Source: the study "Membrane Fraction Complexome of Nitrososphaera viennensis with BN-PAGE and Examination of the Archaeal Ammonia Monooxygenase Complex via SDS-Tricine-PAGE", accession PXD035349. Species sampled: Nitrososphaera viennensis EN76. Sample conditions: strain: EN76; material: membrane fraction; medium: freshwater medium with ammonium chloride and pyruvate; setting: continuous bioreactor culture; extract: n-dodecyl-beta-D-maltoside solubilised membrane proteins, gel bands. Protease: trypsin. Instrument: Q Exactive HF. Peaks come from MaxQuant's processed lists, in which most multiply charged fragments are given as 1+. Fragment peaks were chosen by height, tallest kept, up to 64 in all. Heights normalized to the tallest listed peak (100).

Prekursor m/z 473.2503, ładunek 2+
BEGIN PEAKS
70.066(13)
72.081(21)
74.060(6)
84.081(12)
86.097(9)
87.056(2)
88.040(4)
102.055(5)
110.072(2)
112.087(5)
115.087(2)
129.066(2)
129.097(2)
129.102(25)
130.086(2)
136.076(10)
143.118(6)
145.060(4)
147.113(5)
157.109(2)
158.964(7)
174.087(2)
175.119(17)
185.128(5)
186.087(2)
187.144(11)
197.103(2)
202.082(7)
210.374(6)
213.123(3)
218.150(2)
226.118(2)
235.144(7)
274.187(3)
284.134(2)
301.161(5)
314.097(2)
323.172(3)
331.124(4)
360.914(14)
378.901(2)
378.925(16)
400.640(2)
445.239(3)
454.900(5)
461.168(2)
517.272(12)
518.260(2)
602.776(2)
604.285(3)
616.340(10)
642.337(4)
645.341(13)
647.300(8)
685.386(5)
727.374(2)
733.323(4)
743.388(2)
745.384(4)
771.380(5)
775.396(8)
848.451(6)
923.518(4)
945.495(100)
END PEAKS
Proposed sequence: SGRPLMER
Confidence in the match: likely, 80%
Other contenders: none in contention
Explained peaks: [(70.066, "P immonium"), (86.097, "L/I immonium"), (102.055, "E immonium"), (112.087, "R-NH3 immonium"), (145.060, "b2"), (157.109, "y1-H2O"), (175.119, "y1"), (284.134, "b3-NH3"), (301.161, "b3"), (323.172, "y5++"), (642.337, "b6"), (645.341, "y5"), (743.388, "a7"), (771.380, "b7"), (945.495, "precursor")]